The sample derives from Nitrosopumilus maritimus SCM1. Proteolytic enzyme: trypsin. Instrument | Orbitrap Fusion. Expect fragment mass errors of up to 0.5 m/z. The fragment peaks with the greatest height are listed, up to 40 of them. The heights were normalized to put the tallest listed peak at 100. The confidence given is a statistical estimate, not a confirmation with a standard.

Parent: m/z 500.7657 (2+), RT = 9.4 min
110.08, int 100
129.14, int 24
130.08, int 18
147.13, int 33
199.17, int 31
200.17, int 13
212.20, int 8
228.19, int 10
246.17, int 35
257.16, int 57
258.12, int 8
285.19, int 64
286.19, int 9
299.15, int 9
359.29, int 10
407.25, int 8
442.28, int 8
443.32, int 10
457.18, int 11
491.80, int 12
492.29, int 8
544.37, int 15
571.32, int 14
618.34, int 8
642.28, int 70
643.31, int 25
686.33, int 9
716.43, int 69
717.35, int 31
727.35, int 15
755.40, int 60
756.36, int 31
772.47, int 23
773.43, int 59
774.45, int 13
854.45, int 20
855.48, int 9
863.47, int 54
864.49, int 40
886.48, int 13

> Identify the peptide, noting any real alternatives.
HFGDGGAIVK, 99%

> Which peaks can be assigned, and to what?
147.13 is y1; 246.17 is y2; 359.29 is y3; 544.37 is y6; 716.43 is y8; 863.47 is y9; 285.19 is b2; 457.18 is b4; 571.32 is b6; 642.28 is b7; 755.40 is b8; 854.45 is b9; 129.14 is y1-H2O; 228.19 is y2-H2O; 257.16 is a2; 727.35 is a8; 491.80 is parent-H2O 2+; 643.31 is b7 isotope; 717.35 is y8 isotope; 756.36 is b8 isotope; 855.48 is b9 isotope

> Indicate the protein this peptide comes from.
Large ribosomal subunit protein uL2 (rpl2, A9A141), residues 113 to 122.

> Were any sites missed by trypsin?
No.

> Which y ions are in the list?
y1, y2, y3, y6, y8 and y9.